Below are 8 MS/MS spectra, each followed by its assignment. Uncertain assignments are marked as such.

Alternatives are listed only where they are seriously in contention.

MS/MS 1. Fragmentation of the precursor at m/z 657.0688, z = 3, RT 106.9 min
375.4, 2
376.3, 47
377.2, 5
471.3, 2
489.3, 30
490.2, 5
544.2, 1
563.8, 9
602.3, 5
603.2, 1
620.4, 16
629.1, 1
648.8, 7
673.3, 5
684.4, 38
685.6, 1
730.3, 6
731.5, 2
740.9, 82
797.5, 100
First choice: [TMT6plex]-LC[Carbamidomethyl]GIPENLIGALLK[TMT6plex]
Posterior probability: 0.90
Modifications: a TMT 6/10/11-plex tag on the N-terminus, carbamidomethylation on C2 and a TMT 6/10/11-plex tag on K14
Intensity explained: 95%
Cleavages seen: 5 of 13
From protein: Succinyl-CoA:3-ketoacid coenzyme A transferase 1, mitochondrial (Oxct1, Q9D0K2)
Cleavage: one end was not made by the enzyme
Labelled peaks:
375.4, 2 = ?
376.3, 47 = y1
377.2, 5 = y1 13C
471.3, 2 = y2-H2O
489.3, 30 = y2
490.2, 5 = y2 13C
544.2, 1 = ?
563.8, 9 = b8 2+
602.3, 5 = y3
603.2, 1 = y3 13C
620.4, 16 = b9 2+
629.1, 1 = ?
648.8, 7 = ?
673.3, 5 = ?
684.4, 38 = b11 2+
685.6, 1 = ?
730.3, 6 = y5
731.5, 2 = ?
740.9, 82 = b12 2+
797.5, 100 = b13 2+

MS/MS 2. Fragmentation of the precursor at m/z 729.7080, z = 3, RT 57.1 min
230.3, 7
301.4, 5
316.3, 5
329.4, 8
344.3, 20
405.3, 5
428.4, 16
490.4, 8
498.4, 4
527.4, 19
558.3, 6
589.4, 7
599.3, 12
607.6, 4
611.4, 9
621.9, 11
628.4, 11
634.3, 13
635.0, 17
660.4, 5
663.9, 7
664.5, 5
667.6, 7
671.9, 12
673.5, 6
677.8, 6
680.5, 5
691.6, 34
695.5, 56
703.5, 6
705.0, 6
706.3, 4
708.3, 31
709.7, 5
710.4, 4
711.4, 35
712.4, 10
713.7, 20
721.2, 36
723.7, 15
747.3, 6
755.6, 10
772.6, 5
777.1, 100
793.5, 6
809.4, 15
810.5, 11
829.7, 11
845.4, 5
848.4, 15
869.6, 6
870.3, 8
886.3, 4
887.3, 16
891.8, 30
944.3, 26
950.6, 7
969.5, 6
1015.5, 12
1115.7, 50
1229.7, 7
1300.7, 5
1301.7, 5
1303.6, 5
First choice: [TMT6plex]-AGVGR[Methyl]ASQGWEDGAGEQLR
Posterior probability: 0.30
Labelled peaks:
230.3, 7 = ?
301.4, 5 = ?
316.3, 5 = ?
329.4, 8 = ?
344.3, 20 = ?
405.3, 5 = ?
428.4, 16 = ?
490.4, 8 = ?
498.4, 4 = ?
527.4, 19 = y4-H2O
558.3, 6 = ?
589.4, 7 = ?
599.3, 12 = ?
607.6, 4 = b10 2+
611.4, 9 = ?
621.9, 11 = ?
628.4, 11 = ?
634.3, 13 = ?
635.0, 17 = ?
660.4, 5 = ?
663.9, 7 = ?
664.5, 5 = ?
667.6, 7 = ?
671.9, 12 = b11 2+
673.5, 6 = ?
677.8, 6 = ?
680.5, 5 = ?
691.6, 34 = ?
695.5, 56 = ?
703.5, 6 = ?
705.0, 6 = ?
706.3, 4 = ?
708.3, 31 = ?
709.7, 5 = ?
710.4, 4 = ?
711.4, 35 = ?
712.4, 10 = ?
713.7, 20 = ?
721.2, 36 = ?
723.7, 15 = p-H2O 3+
747.3, 6 = ?
755.6, 10 = b6
772.6, 5 = ?
777.1, 100 = ?
793.5, 6 = b14 2+
809.4, 15 = ?
810.5, 11 = ?
829.7, 11 = ?
845.4, 5 = y8
848.4, 15 = ?
869.6, 6 = ?
870.3, 8 = ?
886.3, 4 = b16 2+
887.3, 16 = ?
891.8, 30 = ?
944.3, 26 = y18 2+
950.6, 7 = b17 2+
969.5, 6 = ?
1015.5, 12 = ?
1115.7, 50 = ?
1229.7, 7 = ?
1300.7, 5 = ?
1301.7, 5 = ?
1303.6, 5 = ?

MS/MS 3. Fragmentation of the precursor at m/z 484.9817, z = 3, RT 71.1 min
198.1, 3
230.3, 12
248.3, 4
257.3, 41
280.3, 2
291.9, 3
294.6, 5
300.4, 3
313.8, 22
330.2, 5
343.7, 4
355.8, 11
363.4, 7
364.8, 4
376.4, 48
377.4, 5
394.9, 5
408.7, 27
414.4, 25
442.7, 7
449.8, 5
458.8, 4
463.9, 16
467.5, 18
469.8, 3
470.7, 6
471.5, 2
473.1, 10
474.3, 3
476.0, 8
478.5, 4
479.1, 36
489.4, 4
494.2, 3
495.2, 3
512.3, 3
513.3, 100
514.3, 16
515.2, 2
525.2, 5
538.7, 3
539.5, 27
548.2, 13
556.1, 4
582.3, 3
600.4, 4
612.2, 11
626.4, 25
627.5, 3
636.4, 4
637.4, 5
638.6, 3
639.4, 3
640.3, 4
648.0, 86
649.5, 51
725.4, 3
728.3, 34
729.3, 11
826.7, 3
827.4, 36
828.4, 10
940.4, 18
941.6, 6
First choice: [TMT6plex]-VIARGRGHK[TMT6plex] selected as M+1
Posterior probability: 0.35
Labelled peaks:
198.1, 3 = ?
230.3, 12 = ?
248.3, 4 = ?
257.3, 41 = y2 2+ or b3 2+
280.3, 2 = ?
291.9, 3 = ?
294.6, 5 = ?
300.4, 3 = ?
313.8, 22 = y6 3+ or b7 3+
330.2, 5 = ?
343.7, 4 = ?
355.8, 11 = ?
363.4, 7 = ?
364.8, 4 = ?
376.4, 48 = y1
377.4, 5 = y1 13C
394.9, 5 = ?
408.7, 27 = ?
414.4, 25 = a2
442.7, 7 = ?
449.8, 5 = ?
458.8, 4 = ?
463.9, 16 = ?
467.5, 18 = ?
469.8, 3 = ?
470.7, 6 = ?
471.5, 2 = ?
473.1, 10 = ?
474.3, 3 = ?
476.0, 8 = ?
478.5, 4 = ?
479.1, 36 = ?
489.4, 4 = ?
494.2, 3 = ?
495.2, 3 = ?
512.3, 3 = ?
513.3, 100 = y2 or b3
514.3, 16 = ?
515.2, 2 = ?
525.2, 5 = ?
538.7, 3 = ?
539.5, 27 = ?
548.2, 13 = ?
556.1, 4 = ?
582.3, 3 = ?
600.4, 4 = ?
612.2, 11 = ?
626.4, 25 = ?
627.5, 3 = ?
636.4, 4 = ?
637.4, 5 = ?
638.6, 3 = ?
639.4, 3 = ?
640.3, 4 = ?
648.0, 86 = ?
649.5, 51 = ?
725.4, 3 = ?
728.3, 34 = ?
729.3, 11 = ?
826.7, 3 = ?
827.4, 36 = ?
828.4, 10 = ?
940.4, 18 = ?
941.6, 6 = ?

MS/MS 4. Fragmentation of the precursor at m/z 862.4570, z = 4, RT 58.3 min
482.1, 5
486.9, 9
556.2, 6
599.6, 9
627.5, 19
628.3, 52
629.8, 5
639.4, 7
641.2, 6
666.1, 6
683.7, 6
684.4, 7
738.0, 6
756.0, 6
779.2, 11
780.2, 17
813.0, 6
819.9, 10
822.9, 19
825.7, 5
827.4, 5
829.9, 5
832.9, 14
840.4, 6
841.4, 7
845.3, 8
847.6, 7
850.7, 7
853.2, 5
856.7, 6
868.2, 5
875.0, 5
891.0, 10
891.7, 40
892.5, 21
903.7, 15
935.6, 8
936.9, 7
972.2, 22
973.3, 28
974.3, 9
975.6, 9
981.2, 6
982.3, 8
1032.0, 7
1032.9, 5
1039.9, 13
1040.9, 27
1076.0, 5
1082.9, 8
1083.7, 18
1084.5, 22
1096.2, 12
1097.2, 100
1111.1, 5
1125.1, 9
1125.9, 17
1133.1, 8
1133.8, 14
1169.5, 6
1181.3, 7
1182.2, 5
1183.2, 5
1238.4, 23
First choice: [TMT6plex]-YEGSISDEAVSGK[TMT6plex]PAIEGPQPHVYTISR selected as M+1
Posterior probability: 0.99
Modifications: a TMT 6/10/11-plex tag on the N-terminus and a TMT 6/10/11-plex tag on K13
Intensity explained: 27%
Cleavages seen: 10 of 27
From protein: NMDA receptor synaptonuclear signaling and neuronal migration factor (Nsmf, Q99NF2)
Labelled peaks:
482.1, 5 = ?
486.9, 9 = y8 2+
556.2, 6 = ?
599.6, 9 = y10 2+
627.5, 19 = ?
628.3, 52 = y11 2+
629.8, 5 = ?
639.4, 7 = y5
641.2, 6 = ?
666.1, 6 = ?
683.7, 6 = ?
684.4, 7 = ?
738.0, 6 = ?
756.0, 6 = ?
779.2, 11 = b5
780.2, 17 = ?
813.0, 6 = ?
819.9, 10 = ?
822.9, 19 = ?
825.7, 5 = ?
827.4, 5 = ?
829.9, 5 = ?
832.9, 14 = y15 2+
840.4, 6 = ?
841.4, 7 = ?
845.3, 8 = ?
847.6, 7 = ?
850.7, 7 = ?
853.2, 5 = ?
856.7, 6 = ?
868.2, 5 = ?
875.0, 5 = ?
891.0, 10 = ?
891.7, 40 = b13 2+
892.5, 21 = ?
903.7, 15 = b22 3+
935.6, 8 = ?
936.9, 7 = ?
972.2, 22 = ?
973.3, 28 = ?
974.3, 9 = ?
975.6, 9 = b15 2+ or y26 3+
981.2, 6 = ?
982.3, 8 = ?
1032.0, 7 = ?
1032.9, 5 = ?
1039.9, 13 = y17 2+
1040.9, 27 = ?
1076.0, 5 = ?
1082.9, 8 = ?
1083.7, 18 = y18 2+
1084.5, 22 = ?
1096.2, 12 = ?
1097.2, 100 = ?
1111.1, 5 = ?
1125.1, 9 = b18 2+
1125.9, 17 = ?
1133.1, 8 = y19 2+
1133.8, 14 = ?
1169.5, 6 = ?
1181.3, 7 = ?
1182.2, 5 = ?
1183.2, 5 = ?
1238.4, 23 = ?

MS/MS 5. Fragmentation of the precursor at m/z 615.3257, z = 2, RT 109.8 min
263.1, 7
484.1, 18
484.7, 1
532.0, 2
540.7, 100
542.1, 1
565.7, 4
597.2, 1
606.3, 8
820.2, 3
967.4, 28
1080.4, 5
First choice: [TMT6plex]-LTDFNFLM
Posterior probability: 0.90
Modifications: a TMT 6/10/11-plex tag on the N-terminus
Intensity explained: 28%
Cleavages seen: 3 of 7
Cleavage: one end was not made by the enzyme
Labelled peaks:
263.1, 7 = y2
484.1, 18 = ?
484.7, 1 = ?
532.0, 2 = ?
540.7, 100 = ?
542.1, 1 = ?
565.7, 4 = ?
597.2, 1 = ?
606.3, 8 = p-H2O 2+
820.2, 3 = b5
967.4, 28 = b6
1080.4, 5 = b7

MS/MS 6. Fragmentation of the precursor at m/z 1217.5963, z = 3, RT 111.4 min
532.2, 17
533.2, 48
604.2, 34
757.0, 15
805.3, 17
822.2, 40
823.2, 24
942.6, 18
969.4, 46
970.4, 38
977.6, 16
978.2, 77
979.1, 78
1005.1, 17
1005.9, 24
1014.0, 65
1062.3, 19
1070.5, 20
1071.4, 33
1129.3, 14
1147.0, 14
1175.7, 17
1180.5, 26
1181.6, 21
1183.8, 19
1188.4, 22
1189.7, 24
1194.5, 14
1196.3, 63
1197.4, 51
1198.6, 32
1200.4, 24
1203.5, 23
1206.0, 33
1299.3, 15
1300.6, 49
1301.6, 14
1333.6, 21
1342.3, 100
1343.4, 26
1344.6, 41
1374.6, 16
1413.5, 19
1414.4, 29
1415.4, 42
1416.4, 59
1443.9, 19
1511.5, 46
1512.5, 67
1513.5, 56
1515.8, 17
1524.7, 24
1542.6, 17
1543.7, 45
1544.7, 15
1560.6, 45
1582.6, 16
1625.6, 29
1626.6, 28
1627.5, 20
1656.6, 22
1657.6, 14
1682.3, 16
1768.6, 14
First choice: [TMT6plex]-ATYATSDFTLLELNNAANPAFNLFW[Dioxidation]AGWDR
Posterior probability: 0.40
Labelled peaks:
532.2, 17 = ?
533.2, 48 = y4
604.2, 34 = y5
757.0, 15 = ?
805.3, 17 = y6-NH3
822.2, 40 = y6
823.2, 24 = y6 13C
942.6, 18 = b15 2+
969.4, 46 = y7
970.4, 38 = ?
977.6, 16 = ?
978.2, 77 = b16 2+
979.1, 78 = ?
1005.1, 17 = ?
1005.9, 24 = ?
1014.0, 65 = ?
1062.3, 19 = ?
1070.5, 20 = b18 2+
1071.4, 33 = ?
1129.3, 14 = ?
1147.0, 14 = ?
1175.7, 17 = ?
1180.5, 26 = ?
1181.6, 21 = ?
1183.8, 19 = ?
1188.4, 22 = ?
1189.7, 24 = ?
1194.5, 14 = ?
1196.3, 63 = y9
1197.4, 51 = y9 13C
1198.6, 32 = ?
1200.4, 24 = ?
1203.5, 23 = ?
1206.0, 33 = ?
1299.3, 15 = ?
1300.6, 49 = b10
1301.6, 14 = b10 13C
1333.6, 21 = ?
1342.3, 100 = ?
1343.4, 26 = ?
1344.6, 41 = ?
1374.6, 16 = ?
1413.5, 19 = ?
1414.4, 29 = y11 or y24 2+
1415.4, 42 = b24 2+
1416.4, 59 = ?
1443.9, 19 = ?
1511.5, 46 = y12
1512.5, 67 = ?
1513.5, 56 = ?
1515.8, 17 = ?
1524.7, 24 = b12-H2O or b25 2+
1542.6, 17 = b12
1543.7, 45 = y27 2+
1544.7, 15 = ?
1560.6, 45 = ?
1582.6, 16 = ?
1625.6, 29 = y13
1626.6, 28 = y13 13C
1627.5, 20 = ?
1656.6, 22 = ?
1657.6, 14 = ?
1682.3, 16 = ?
1768.6, 14 = ?

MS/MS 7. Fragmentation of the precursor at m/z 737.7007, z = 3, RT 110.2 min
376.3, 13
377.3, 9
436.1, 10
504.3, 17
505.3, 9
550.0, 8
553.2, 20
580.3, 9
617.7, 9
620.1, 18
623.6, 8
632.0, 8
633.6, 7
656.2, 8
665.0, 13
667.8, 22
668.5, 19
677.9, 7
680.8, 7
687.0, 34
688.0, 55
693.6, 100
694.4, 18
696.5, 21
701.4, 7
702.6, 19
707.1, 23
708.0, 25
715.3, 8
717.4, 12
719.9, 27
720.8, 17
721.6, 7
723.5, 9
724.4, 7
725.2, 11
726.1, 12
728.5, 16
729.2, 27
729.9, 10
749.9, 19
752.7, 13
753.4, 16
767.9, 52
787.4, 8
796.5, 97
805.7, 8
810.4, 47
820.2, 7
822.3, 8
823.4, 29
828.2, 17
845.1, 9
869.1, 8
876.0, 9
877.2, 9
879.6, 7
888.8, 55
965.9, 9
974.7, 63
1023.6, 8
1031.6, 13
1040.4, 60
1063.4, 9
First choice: [TMT6plex]-IYPEEMIQTGISAIDGMN
Posterior probability: 0.90
Modifications: a TMT 6/10/11-plex tag on the N-terminus
Intensity explained: 28%
Cleavages seen: 6 of 17
From protein: V-type proton ATPase subunit B, brain isoform (Atp6v1b2, P62814)
Cleavage: one end was not made by the enzyme
Labelled peaks:
376.3, 13 = ?
377.3, 9 = ?
436.1, 10 = y4
504.3, 17 = ?
505.3, 9 = ?
550.0, 8 = ?
553.2, 20 = ?
580.3, 9 = ?
617.7, 9 = ?
620.1, 18 = y6
623.6, 8 = ?
632.0, 8 = ?
633.6, 7 = ?
656.2, 8 = ?
665.0, 13 = ?
667.8, 22 = b9 2+
668.5, 19 = ?
677.9, 7 = ?
680.8, 7 = ?
687.0, 34 = ?
688.0, 55 = ?
693.6, 100 = ?
694.4, 18 = ?
696.5, 21 = b10 2+
701.4, 7 = ?
702.6, 19 = ?
707.1, 23 = ?
708.0, 25 = ?
715.3, 8 = ?
717.4, 12 = ?
719.9, 27 = ?
720.8, 17 = ?
721.6, 7 = ?
723.5, 9 = ?
724.4, 7 = ?
725.2, 11 = ?
726.1, 12 = ?
728.5, 16 = ?
729.2, 27 = ?
729.9, 10 = ?
749.9, 19 = ?
752.7, 13 = ?
753.4, 16 = ?
767.9, 52 = ?
787.4, 8 = ?
796.5, 97 = b12 2+
805.7, 8 = ?
810.4, 47 = ?
820.2, 7 = y8
822.3, 8 = ?
823.4, 29 = ?
828.2, 17 = ?
845.1, 9 = ?
869.1, 8 = ?
876.0, 9 = ?
877.2, 9 = ?
879.6, 7 = b14-H2O 2+
888.8, 55 = b14 2+
965.9, 9 = ?
974.7, 63 = b16 2+
1023.6, 8 = ?
1031.6, 13 = ?
1040.4, 60 = b17 2+
1063.4, 9 = ?

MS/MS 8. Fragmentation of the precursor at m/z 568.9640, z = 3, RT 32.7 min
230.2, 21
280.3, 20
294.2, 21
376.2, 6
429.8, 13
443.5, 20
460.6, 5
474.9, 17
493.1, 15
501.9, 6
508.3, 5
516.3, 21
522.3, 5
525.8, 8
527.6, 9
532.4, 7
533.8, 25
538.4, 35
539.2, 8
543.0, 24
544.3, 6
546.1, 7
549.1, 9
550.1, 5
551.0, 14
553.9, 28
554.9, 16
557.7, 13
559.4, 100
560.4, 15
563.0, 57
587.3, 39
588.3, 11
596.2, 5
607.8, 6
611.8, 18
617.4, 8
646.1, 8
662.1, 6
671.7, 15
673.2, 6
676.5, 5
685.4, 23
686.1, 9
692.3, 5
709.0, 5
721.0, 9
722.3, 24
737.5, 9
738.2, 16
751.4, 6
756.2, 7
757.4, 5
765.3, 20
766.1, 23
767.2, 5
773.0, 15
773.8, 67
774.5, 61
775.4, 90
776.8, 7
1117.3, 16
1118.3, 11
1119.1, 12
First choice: [TMT6plex]-K[TMT6plex]PTYC[Carbamidomethyl]NFC[Carbamidomethyl]R selected as M+1
Posterior probability: 0.99
Modifications: a TMT 6/10/11-plex tag on the N-terminus, a TMT 6/10/11-plex tag on K1, carbamidomethylation on C5 and carbamidomethylation on C8
Intensity explained: 31%
Cleavages seen: 6 of 8
From protein: Diacylglycerol kinase gamma (Dgkg, Q91WG7)
Labelled peaks:
230.2, 21 = ?
280.3, 20 = ?
294.2, 21 = b1 2+
376.2, 6 = ?
429.8, 13 = ?
443.5, 20 = ?
460.6, 5 = ?
474.9, 17 = b4 2+
493.1, 15 = ?
501.9, 6 = y7-H2O 2+
508.3, 5 = ?
516.3, 21 = ?
522.3, 5 = ?
525.8, 8 = ?
527.6, 9 = ?
532.4, 7 = ?
533.8, 25 = ?
538.4, 35 = ?
539.2, 8 = ?
543.0, 24 = ?
544.3, 6 = ?
546.1, 7 = ?
549.1, 9 = ?
550.1, 5 = ?
551.0, 14 = ?
553.9, 28 = ?
554.9, 16 = ?
557.7, 13 = ?
559.4, 100 = y8 2+ or a1
560.4, 15 = ?
563.0, 57 = p-H2O 3+
587.3, 39 = b1
588.3, 11 = b1 13C
596.2, 5 = y4
607.8, 6 = ?
611.8, 18 = b6 2+
617.4, 8 = ?
646.1, 8 = ?
662.1, 6 = ?
671.7, 15 = ?
673.2, 6 = ?
676.5, 5 = b7-H2O 2+
685.4, 23 = b7 2+
686.1, 9 = ?
692.3, 5 = ?
709.0, 5 = ?
721.0, 9 = ?
722.3, 24 = ?
737.5, 9 = ?
738.2, 16 = ?
751.4, 6 = ?
756.2, 7 = y5
757.4, 5 = ?
765.3, 20 = b8 2+
766.1, 23 = ?
767.2, 5 = ?
773.0, 15 = ?
773.8, 67 = ?
774.5, 61 = ?
775.4, 90 = ?
776.8, 7 = ?
1117.3, 16 = y8
1118.3, 11 = y8 13C
1119.1, 12 = ?

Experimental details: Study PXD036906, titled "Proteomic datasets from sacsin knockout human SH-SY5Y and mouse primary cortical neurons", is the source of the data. Species of origin: Mus musculus. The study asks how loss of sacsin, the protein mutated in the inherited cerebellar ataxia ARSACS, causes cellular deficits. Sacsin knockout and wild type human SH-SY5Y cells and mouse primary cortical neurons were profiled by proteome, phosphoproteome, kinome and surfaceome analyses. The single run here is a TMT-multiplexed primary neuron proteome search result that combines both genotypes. Digestion was done with trypsin. The spectra were recorded with CID fragmentation. Low-resolution MS/MS; allow 0.5 m/z on fragment masses.